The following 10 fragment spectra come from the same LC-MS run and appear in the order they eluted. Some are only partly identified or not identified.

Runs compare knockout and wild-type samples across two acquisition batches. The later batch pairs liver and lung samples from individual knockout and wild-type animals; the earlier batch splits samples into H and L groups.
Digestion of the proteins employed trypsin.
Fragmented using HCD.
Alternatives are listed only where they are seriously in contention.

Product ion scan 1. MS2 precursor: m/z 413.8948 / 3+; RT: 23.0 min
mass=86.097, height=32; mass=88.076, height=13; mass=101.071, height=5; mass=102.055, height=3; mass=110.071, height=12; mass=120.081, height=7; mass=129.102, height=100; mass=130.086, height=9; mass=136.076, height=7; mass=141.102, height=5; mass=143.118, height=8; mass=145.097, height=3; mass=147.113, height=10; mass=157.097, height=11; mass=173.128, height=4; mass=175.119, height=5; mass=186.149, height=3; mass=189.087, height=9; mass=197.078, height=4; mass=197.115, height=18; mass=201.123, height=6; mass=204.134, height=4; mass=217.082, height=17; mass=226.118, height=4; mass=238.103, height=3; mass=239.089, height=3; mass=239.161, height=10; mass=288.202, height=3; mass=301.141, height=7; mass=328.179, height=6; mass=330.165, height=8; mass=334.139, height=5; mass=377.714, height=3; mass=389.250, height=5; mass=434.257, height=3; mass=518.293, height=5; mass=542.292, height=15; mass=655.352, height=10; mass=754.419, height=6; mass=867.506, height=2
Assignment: GVSEIVHEGK[+57.0215]K, 70%
Identified fragments:
  86.10 L/I immonium
  102.06 E immonium
  110.07 H immonium
  129.10 a2
  130.09 y1-NH3
  147.11 y1
  157.10 b2
  189.09 SE-CO internal
  217.08 SE internal
  226.12 b3-H2O
  328.18 y5^2
  330.17 SEI internal
  377.71 y6^2
  389.25 y3
  434.26 y7^2
  518.29 y4
  542.29 y9^2
  655.35 y5
  754.42 y6
  867.51 y7

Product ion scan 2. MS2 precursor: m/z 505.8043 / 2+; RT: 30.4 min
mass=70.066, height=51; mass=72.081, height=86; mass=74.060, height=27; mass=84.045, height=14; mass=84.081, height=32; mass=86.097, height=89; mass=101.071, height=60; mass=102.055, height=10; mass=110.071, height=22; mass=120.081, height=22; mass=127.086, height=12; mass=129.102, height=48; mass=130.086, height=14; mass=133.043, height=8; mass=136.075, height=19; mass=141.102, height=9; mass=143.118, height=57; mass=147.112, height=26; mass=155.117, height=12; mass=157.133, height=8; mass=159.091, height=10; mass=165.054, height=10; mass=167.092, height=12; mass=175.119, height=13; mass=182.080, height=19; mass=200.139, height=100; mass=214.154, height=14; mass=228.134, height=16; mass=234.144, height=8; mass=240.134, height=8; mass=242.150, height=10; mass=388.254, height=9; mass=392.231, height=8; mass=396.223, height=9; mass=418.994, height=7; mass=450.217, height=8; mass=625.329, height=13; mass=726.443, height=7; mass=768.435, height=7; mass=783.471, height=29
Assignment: [+57.0215]-AVGPAAVIQK, 30%
Identified fragments:
  70.07 P immonium
  72.08 V immonium
  84.05 Q-NH3 immonium
  84.08 K-NH3 immonium
  86.10 L/I immonium
  101.07 a1
  129.10 y1-H2O
  130.09 y1-NH3
  147.11 y1
  200.14 a2
  214.15 IQ-CO internal
  228.13 b2
  240.13 PAA internal
  242.15 IQ internal
  388.25 y3
  726.44 y7
  783.47 y8

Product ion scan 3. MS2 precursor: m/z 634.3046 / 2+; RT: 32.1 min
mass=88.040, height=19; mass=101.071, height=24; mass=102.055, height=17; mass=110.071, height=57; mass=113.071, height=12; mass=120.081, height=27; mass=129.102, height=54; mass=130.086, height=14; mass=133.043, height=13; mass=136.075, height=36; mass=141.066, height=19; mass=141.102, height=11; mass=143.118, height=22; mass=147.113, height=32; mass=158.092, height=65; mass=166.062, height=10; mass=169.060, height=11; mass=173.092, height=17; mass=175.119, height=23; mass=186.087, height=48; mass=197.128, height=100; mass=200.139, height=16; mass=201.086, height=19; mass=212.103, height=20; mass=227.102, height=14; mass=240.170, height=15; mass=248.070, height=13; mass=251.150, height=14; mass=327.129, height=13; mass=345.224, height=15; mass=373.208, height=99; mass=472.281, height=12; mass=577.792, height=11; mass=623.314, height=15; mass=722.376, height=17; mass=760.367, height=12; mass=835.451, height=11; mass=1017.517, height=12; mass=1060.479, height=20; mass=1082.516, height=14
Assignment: NASC[+57.0215]LSYVPEK, 99%
Identified fragments:
  102.06 E immonium
  129.10 y1-H2O
  130.09 y1-NH3
  133.04 C(cam) immonium
  136.08 Y immonium
  147.11 y1
  158.09 a2
  169.06 b2-NH3
  186.09 b2
  373.21 y3
  472.28 y4
  722.38 y6
  835.45 y7
  1082.52 y9

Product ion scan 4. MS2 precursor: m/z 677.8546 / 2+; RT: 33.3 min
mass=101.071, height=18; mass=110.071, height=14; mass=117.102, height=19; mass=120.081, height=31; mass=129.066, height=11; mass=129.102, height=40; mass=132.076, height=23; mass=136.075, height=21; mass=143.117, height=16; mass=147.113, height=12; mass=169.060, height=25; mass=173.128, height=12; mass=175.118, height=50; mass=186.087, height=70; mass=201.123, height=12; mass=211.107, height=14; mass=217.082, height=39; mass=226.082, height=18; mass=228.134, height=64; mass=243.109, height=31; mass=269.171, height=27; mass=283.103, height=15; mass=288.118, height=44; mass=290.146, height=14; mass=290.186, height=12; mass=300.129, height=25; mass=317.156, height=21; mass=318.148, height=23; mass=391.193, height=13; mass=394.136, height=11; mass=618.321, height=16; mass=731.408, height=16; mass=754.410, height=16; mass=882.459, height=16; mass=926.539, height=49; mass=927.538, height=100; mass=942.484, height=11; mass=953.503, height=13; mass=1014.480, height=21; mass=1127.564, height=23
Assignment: GQNQPVLNITN[+0.9840]R, 99%
Identified fragments:
  101.07 Q immonium
  169.06 b2-NH3
  175.12 y1
  186.09 b2
  283.10 b3-NH3
  290.15 y2
  300.13 b3
  391.19 y3
  618.32 y5
  731.41 y6

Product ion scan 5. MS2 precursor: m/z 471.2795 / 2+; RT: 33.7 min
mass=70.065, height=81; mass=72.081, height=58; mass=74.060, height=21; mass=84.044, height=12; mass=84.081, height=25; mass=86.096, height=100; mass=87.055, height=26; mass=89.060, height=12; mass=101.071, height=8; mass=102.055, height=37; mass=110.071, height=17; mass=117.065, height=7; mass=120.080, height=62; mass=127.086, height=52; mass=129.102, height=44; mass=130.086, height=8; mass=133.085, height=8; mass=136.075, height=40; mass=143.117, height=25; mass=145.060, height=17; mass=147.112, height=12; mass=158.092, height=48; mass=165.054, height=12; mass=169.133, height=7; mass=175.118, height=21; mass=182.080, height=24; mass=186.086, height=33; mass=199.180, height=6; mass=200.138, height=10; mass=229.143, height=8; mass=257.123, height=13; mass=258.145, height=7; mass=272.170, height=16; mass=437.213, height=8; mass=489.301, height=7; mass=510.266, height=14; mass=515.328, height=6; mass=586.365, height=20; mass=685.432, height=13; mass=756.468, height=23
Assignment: [+57.0215]-GAAVALNIR, 65%
Identified fragments:
  72.08 V immonium
  86.10 L/I immonium
  87.06 a1
  158.09 a2
  175.12 y1
  186.09 b2
  257.12 b3
  515.33 y4
  586.37 y5
  685.43 y6
  756.47 y7

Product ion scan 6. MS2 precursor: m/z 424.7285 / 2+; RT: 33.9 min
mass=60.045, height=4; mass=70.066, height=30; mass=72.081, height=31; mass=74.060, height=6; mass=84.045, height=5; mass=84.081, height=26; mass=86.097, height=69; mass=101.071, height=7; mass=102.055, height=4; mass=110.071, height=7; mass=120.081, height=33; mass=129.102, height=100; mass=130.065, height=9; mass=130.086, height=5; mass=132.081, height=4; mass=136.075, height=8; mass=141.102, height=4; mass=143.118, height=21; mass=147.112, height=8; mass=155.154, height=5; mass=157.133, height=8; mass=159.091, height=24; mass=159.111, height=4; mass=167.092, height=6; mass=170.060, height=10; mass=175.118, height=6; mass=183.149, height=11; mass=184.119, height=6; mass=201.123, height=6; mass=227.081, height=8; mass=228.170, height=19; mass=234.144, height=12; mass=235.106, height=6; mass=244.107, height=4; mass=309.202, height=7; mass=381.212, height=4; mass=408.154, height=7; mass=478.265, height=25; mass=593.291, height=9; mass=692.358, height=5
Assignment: [+57.0215]-VVDPFSK, 75%
Identified fragments:
  60.05 S immonium
  70.07 P immonium
  72.08 V immonium
  84.08 K-NH3 immonium
  120.08 F immonium
  129.10 a1
  130.09 y1-NH3
  147.11 y1
  228.17 a2
  234.14 y2
  235.11 FS internal
  381.21 y3
  478.27 y4
  593.29 y5
  692.36 y6

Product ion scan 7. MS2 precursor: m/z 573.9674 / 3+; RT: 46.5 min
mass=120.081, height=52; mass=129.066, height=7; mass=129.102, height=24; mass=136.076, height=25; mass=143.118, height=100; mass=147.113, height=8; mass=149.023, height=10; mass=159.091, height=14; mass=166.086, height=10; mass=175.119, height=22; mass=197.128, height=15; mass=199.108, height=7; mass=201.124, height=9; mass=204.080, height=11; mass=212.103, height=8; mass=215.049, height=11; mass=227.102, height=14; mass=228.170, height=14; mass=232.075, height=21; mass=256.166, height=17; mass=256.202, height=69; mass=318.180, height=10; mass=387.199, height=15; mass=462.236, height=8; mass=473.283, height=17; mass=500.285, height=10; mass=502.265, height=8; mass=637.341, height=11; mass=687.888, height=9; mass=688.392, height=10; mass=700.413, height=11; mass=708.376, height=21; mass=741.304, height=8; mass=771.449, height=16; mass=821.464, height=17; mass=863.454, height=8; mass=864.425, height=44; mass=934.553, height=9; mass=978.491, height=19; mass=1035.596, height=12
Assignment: AC[+57.0215]NPELTLIAHLPDR, 99%
Identified fragments:
  175.12 y1
  204.08 a2
  232.08 b2
  387.20 y3
  500.29 y4
  637.34 y5
  687.89 y12^2
  688.39 y12^2 iso1
  708.38 y6
  821.46 y7
  934.55 y8
  1035.60 y9

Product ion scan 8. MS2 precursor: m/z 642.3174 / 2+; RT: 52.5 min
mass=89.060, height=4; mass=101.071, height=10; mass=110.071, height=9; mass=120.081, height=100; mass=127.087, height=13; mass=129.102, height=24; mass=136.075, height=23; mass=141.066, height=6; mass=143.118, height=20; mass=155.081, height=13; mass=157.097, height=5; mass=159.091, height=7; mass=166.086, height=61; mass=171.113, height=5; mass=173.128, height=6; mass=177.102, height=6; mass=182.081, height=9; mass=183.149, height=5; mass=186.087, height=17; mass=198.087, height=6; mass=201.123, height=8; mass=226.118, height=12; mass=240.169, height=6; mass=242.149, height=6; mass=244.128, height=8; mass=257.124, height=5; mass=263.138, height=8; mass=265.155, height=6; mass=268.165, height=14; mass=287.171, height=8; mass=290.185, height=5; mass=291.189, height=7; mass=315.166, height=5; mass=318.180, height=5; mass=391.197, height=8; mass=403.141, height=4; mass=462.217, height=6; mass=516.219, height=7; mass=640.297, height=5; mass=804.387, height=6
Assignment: ANATEFGLASGVF, 80%
Identified fragments:
  120.08 F immonium
  129.10 GV-CO internal
  143.12 GL-CO internal
  157.10 GV internal
  166.09 y1
  171.11 GL internal
  186.09 b2
  226.12 SGV-H2O internal
  242.15 GLA internal
  244.13 SGV internal
  257.12 b3
  265.16 y2
  315.17 ASGV internal
  318.18 FGL internal
  391.20 y4-H2O
  804.39 b8

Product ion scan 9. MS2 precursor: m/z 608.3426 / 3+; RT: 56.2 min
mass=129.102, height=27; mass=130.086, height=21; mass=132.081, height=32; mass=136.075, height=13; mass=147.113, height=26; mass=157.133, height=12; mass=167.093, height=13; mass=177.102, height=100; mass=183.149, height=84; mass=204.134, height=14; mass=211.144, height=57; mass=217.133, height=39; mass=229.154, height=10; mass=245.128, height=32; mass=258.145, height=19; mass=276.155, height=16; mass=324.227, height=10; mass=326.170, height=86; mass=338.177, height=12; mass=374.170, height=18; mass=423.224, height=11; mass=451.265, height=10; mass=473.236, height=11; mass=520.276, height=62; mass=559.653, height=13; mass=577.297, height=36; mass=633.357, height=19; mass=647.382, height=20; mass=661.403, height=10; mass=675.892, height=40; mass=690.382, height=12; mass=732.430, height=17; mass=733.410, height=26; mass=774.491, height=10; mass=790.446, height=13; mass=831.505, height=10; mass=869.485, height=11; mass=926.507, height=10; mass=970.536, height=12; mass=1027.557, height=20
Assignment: unassigned

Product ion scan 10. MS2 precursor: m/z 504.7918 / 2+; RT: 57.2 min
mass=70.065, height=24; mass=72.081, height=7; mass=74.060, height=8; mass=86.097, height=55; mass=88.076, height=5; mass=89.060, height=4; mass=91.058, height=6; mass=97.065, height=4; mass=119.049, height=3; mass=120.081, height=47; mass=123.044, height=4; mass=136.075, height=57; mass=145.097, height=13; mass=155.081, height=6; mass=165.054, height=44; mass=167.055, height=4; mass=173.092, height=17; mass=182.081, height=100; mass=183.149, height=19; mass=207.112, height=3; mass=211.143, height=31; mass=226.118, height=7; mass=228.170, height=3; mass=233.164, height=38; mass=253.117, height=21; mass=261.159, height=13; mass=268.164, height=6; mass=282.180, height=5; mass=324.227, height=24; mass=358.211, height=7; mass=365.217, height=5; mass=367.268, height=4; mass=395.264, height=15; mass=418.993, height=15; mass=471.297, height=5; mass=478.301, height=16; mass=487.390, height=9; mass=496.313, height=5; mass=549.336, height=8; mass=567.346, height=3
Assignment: LFPLLATAY, 98%
Identified fragments:
  70.07 P immonium
  74.06 T immonium
  86.10 L/I immonium
  120.08 F immonium
  136.08 Y immonium
  145.10 AT-CO internal
  155.08 AT-H2O internal
  173.09 AT internal
  182.08 y1
  183.15 PL-CO internal
  211.14 PL internal
  233.16 a2
  253.12 y2
  261.16 b2
  324.23 PLL internal
  358.21 b3
  395.26 PLLA internal
  471.30 b4
  496.31 PLLAT internal
  567.35 PLLATA internal